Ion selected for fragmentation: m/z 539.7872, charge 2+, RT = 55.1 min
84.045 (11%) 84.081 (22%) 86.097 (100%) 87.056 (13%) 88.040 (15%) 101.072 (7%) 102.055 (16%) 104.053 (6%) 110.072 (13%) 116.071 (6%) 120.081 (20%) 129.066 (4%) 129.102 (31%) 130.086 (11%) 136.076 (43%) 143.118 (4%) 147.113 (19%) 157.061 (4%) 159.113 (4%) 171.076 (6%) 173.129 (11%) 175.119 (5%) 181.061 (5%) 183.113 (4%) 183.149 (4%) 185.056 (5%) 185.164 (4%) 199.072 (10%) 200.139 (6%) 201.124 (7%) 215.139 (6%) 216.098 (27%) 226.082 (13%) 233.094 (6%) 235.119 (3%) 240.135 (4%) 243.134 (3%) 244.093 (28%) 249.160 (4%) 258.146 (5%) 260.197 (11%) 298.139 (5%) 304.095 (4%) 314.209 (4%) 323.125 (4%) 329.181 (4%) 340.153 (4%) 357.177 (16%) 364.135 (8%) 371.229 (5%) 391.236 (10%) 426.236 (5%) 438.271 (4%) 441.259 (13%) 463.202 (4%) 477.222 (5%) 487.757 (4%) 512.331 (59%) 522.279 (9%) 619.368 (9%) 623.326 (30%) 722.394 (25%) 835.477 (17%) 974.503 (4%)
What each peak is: 147.113 (y1), 260.197 (y2), 391.236 (y3), 522.279 (y4), 623.326 (y5), 722.394 (y6), 835.477 (y7), 244.093 (b2), 357.177 (b3), 129.102 (y1-H2O), 130.086 (y1-NH3), 226.082 (b2-H2O), 340.153 (b3-NH3), 87.056 (a1), 216.098 (a2), 329.181 (a3), 173.129 (internal VT-CO), 183.113 (internal VT-H2O), 201.124 (internal VT), 215.139 (internal EL-CO), 233.094 (internal TM), 243.134 (internal EL), 314.209 (internal LVT), 364.135 (internal TMM), 463.202 (internal VTMM), 477.222 (internal TMML), 84.045 (Imm-E-H2O), 84.081 (Imm-K-NH3), 86.097 (Imm-L/I), 102.055 (Imm-E), 104.053 (Imm-M)
Sequence: NELVTMMLK
Conf.: 99%
Molecular formula: C46H83N11O14S2
Precursor mass error: +3.3 ppm
Explained intensity: 62%
Bond coverage: 7 of 8
Neutral mass: 1077.560 Da

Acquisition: Source organism: Maribacter sp. MAR_2009_72. Recorded for this sample: strain: MAR_2009_72 (DSM 29384); material: cells; medium: HaHa_100V with 0.3 g/L casamino acids; treatment: galactose; dose: 2 g/L; time: harvest at OD600 0.25. Enzyme: trypsin. Mass spectrometer Q Exactive HF, fragmentation HCD.